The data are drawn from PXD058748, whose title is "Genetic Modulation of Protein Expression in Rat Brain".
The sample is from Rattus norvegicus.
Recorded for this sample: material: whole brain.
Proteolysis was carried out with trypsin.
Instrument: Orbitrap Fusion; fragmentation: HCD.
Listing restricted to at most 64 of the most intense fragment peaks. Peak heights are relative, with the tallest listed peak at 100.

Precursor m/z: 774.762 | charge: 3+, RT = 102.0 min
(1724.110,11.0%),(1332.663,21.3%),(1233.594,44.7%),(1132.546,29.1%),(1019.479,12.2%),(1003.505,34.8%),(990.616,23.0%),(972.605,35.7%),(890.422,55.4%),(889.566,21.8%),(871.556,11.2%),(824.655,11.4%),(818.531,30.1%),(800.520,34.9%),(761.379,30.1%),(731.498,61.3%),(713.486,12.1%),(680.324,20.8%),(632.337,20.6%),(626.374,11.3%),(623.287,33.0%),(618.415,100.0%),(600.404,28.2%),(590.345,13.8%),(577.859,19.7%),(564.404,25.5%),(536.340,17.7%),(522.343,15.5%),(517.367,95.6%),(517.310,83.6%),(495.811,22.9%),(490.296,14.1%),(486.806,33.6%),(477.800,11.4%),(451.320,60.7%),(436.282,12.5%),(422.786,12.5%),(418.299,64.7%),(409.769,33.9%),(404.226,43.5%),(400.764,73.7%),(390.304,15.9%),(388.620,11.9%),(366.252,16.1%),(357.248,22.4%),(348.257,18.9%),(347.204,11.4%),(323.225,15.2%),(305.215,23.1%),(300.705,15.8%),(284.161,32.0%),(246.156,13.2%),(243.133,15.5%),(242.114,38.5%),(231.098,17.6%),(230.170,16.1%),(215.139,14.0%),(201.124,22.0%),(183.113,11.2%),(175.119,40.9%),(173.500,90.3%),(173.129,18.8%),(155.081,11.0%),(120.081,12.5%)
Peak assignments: 175.119 y1, 246.156 y2, 347.204 y3, 404.226 y4, 517.310 y5, 632.337 y6, 761.379 y7, 890.422 y8, 1003.505 y9, 1132.546 y10, 1233.594 y11, 1332.663 y12, 418.299 b1, 517.367 b2, 618.415 b3, 731.498 b4, 818.531 b5, 889.566 b6, 990.616 b7, 600.404 b3-H2O, 713.486 b4-H2O, 800.520 b5-H2O, 871.556 b6-H2O, 972.605 b7-H2O, 390.304 a1, 173.129 VT-CO internal, 183.113 VT-H2O internal, 201.124 VT internal, 215.139 TL internal, 231.098 TE internal, 243.133 EL internal, 305.215 intact tag
Assignment: (tmtpro)-LVTLSATVTELEEDLGTAR [0.99]
Chemical formula: C94[13C]7H173N23[15N]2O36
Cleavages seen: 18 of 18
Source protein: Liprin-alpha-4 (Ppfia4, Q91Z80)
Location: 107-125